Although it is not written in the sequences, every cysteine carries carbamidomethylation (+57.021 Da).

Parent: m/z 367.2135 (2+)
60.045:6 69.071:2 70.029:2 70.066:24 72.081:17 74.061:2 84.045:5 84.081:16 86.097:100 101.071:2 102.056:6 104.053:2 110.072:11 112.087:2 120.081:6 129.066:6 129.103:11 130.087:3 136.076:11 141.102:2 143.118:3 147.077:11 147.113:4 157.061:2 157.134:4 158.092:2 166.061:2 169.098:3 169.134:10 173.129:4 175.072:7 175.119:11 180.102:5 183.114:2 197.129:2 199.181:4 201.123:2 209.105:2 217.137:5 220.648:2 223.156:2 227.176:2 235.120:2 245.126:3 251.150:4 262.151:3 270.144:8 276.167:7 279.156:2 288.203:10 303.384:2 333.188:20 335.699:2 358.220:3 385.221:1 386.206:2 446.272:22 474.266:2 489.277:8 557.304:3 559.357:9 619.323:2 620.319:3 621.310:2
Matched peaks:
- y1 +R, 175.119
- y2 +S, 262.151
- y3 +A, 333.188
- y4 +L, 446.272
- y5 +L, 559.357
- b2 +SS, 175.072
- y1-NH3, 158.092
- y2-NH3, 245.126
- b2-H2O, 157.061
- b3-H2O, 270.144
- a1, 60.045
- a2, 147.077
- internal-SL-CO, 173.129
- internal-SL-H2O, 183.114
- internal-LL-CO, 199.181
- internal-SL, 201.123
- internal-LL, 227.176
- L/I immonium, 86.097
- R-NH3 immonium, 112.087
Best candidate: SSLLASR
Confidence: confident
Lower-ranked matches: nothing close
PTMs: none | Molecular formula: C30H56N10O11 | Precursor error: -0.8 ppm | Intensity explained: 49% | Cleavages seen: 5 of 6 | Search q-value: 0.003 | Protein match: Actin-binding LIM protein 1 (ABLIM1, O14639) | Species: Homo sapiens | Stretches of unproven order: none

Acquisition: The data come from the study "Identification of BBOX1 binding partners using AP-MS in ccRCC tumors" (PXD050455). The sample analysed here came from Homo sapiens. Conditions of this sample: material: cell-derived xenograft tumor; extract: HA-agarose immunoprecipitate, tryptic digest. The protease used was trypsin. Fragmentation: HCD; instrument: Q Exactive HF.